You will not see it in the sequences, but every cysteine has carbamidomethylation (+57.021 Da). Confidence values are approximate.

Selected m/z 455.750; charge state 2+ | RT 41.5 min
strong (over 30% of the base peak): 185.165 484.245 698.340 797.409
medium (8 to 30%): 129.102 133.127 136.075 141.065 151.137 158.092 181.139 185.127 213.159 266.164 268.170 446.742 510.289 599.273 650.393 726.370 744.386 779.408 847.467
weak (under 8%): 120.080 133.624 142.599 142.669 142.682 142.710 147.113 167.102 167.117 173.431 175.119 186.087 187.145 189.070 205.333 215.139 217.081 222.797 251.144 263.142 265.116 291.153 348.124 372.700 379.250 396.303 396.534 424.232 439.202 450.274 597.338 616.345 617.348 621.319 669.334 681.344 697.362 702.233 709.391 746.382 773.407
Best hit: IVVDSESR[+6.0201]
Confidence in the match: confident
PTMs: a heavy SILAC label on R8
Calculated monoisotopic mass: 909.4863 Da
Protein: RNA-binding protein 26 (RBM26, Q5T8P6)
Protein positions: 483-490
Species: Homo sapiens
Neutral mass: 909.485 Da
Order not shown by the fragments: S5-E6
Peak annotations:
698.340	y6
185.165	a2
484.245	y4
797.409	y7
599.273	y5
446.742	parent-18^2
268.170	y2
213.159	b2
181.139	y1
217.081	internal SE
251.144	y2-17

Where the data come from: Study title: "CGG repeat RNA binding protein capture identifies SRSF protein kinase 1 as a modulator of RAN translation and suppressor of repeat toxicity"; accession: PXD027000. Source species: Homo sapiens. Experimental condition: strain: HEK293T; material: cells; extract: FLAG pull-down of PP7-tagged RNA. The digestion used trypsin. The mass spectrometer used was Orbitrap Fusion, with HCD as the fragmentation method.